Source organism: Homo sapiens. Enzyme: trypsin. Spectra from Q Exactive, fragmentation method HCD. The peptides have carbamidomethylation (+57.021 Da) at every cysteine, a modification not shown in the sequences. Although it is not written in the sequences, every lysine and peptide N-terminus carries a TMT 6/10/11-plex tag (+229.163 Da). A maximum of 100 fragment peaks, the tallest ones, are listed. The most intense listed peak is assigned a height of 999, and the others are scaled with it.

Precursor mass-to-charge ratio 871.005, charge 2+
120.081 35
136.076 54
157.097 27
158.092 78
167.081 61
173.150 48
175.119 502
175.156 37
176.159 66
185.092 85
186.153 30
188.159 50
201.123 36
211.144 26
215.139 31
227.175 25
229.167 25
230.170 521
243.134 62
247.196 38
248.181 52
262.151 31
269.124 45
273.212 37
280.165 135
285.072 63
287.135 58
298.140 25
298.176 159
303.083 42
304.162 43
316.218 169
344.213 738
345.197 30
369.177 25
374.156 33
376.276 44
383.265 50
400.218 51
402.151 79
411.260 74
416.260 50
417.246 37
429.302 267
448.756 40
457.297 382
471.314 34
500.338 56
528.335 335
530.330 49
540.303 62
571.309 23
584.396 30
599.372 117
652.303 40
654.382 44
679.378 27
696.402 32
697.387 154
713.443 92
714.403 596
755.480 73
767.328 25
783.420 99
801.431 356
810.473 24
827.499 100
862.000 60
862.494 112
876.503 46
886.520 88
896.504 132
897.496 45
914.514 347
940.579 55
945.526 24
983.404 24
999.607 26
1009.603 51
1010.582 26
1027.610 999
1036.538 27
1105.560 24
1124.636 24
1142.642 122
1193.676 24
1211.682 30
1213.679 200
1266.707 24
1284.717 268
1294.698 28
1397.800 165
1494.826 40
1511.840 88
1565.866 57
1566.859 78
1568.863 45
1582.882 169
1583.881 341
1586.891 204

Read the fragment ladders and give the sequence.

From precursor m/z 871.005 and charge 2+, the neutral mass comes to 1739.995 Da.

Start at 19.018 (water plus a proton) and follow the y series from the C-terminus:
y1 175.119: +156.101 = R
y2 304.162: +129.043 = E
y3 417.246: +113.084 = L/I
y4 530.330: +113.084 = L/I
y(n) 827.499: +297.169 = a gap that this step does not resolve
y(n) 940.579: +113.080 = L/I
y(n) 1142.642: +202.063 = a gap that could be A + M, or D + S
y(n) 1213.679: +71.037 = A
y(n) 1284.717: +71.038 = A
y(n) 1397.800: +113.083 = L/I
End of the y ladder to MH+: 343.20 = N with the terminal +229.16

Reading the b ions from the N-terminus, with a proton (1.007) as the start:
b1 344.213: +343.206 = N with the terminal +229.16
b2 457.297: +113.084 = L/I
b3 528.335: +71.038 = A
b4 599.372: +71.037 = A
b5 714.403: +115.031 = D
b6 801.431: +87.028 = S
b7 914.514: +113.083 = L/I
b(n) 1211.682: +297.168 = a gap that this step does not resolve

These singly charged ions give only part of the sequence: NLAADSL[297.168]LLER. Read L as L or I.

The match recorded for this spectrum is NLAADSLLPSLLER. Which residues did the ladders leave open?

The gap of 297.168 is LPS, calculated 297.169.
Its calculated mass is 1739.998 Da, and the precursor gives 1739.995.

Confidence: confident
Matched peaks: 344.21 [b(1)]; 714.40 [b(5)]; 230.17 [tag ion]; 175.12 [y(1)]; 457.30 [b(2)]; 801.43 [b(6)]; 914.51 [b(7)]; 528.34 [b(3)]; 1284.72 [y(12)]; 429.30 [a(2)]; 1213.68 [y(11)]; 316.22 [a(1)]; 1397.80 [y(13)]; 298.18 [int(LPS)]; 697.39 [y(6)-NH3]; 280.17 [int(LPS-H2O)]; 896.50 [b(7)-H2O]; 1142.64 [y(10)]; 599.37 [b(4)]; 862.49 [parent-NH3^2]; 827.50 [y(7)]; 783.42 [b(6)-H2O]; 886.52 [a(7)]; 185.09 [int(PS)]; 158.09 [y(1)-NH3]; 411.26 [int(SLLP)]; 243.13 [int(LE)]; 540.30 [int(PSLLE)]; 167.08 [int(PS-H2O)]; 862.00 [parent-H2O^2]; 287.14 [y(2)-NH3]; 500.34 [a(3)]; 940.58 [y(8)]; 400.22 [y(3)-NH3]; 530.33 [y(4)]; 897.50 [b(7)-NH3]; 304.16 [y(2)]; 417.25 [y(3)]; 201.12 [int(SL)]; 696.40 [y(6)-H2O]; 215.14 [int(LE-CO)]; 1211.68 [b(10)]; 157.10 [int(PS-CO)]; 211.14 [int(LP)]; 227.18 [int(LL)]; 1193.68 [b(10)-H2O]; 810.47 [y(7)-NH3]; 1266.71 [y(12)-H2O]